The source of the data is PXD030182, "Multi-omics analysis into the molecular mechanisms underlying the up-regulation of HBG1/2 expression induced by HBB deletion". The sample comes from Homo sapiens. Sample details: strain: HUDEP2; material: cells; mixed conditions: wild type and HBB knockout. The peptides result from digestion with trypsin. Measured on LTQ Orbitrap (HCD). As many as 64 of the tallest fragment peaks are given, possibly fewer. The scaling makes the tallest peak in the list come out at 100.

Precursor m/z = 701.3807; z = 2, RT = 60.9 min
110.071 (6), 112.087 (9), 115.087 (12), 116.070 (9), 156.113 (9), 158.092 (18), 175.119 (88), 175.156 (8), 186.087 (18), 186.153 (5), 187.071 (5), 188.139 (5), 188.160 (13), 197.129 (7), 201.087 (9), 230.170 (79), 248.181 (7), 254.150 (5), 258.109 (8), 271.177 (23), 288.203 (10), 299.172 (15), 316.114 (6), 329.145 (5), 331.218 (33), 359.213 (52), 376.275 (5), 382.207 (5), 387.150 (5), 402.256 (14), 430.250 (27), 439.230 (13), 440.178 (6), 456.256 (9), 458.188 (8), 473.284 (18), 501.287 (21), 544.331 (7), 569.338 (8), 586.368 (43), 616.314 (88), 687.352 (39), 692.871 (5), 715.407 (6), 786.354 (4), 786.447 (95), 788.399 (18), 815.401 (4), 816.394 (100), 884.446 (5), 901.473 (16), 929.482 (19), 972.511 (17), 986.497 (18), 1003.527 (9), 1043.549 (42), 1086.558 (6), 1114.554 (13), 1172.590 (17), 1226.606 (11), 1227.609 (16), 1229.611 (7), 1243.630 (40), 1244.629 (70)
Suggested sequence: (tmt)-EAADAELGQLR
Assignment confidence: 99%
Modified residues: a TMT 6/10/11-plex tag on the N-terminus; Molecular formula: C56[13C]4H101N16[15N]O21; Theoretical neutral mass: 1400.7462 Da; Error: +0.4 ppm; Explained intensity: 77%; Bonds covered: 10 of 10; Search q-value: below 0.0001; Species: Homo sapiens; Precursor neutral mass: 1400.747 Da
Annotation: 112.087 imm(R-NH3) | 158.092 y1-NH3 | 175.119 y1 | 186.087 internal-GQ | 187.071 internal-AD | 201.087 internal-AE | 230.170 whole tag | 258.109 internal-AAD | 271.177 y2-NH3 | 288.203 y2 | 299.172 internal-LGQ | 316.114 internal-DAE | 329.145 internal-AADA | 331.218 a1 | 359.213 b1 | 387.150 internal-ADAE | 402.256 a2 | 430.250 b2 | 456.256 y4-NH3 | 473.284 y4 | 501.287 b3 | 569.338 y5-NH3 | 586.368 y5 | 616.314 b4 | 687.352 b5 | 692.871 prec-NH3^2+ | 715.407 y6 | 786.447 y7 | 788.399 a6 | 816.394 b6 | 884.446 y8-NH3 | 901.473 y8 | 929.482 b7 | 972.511 y9 | 986.497 b8 | 1043.549 y10 | 1086.558 a9 | 1114.554 b9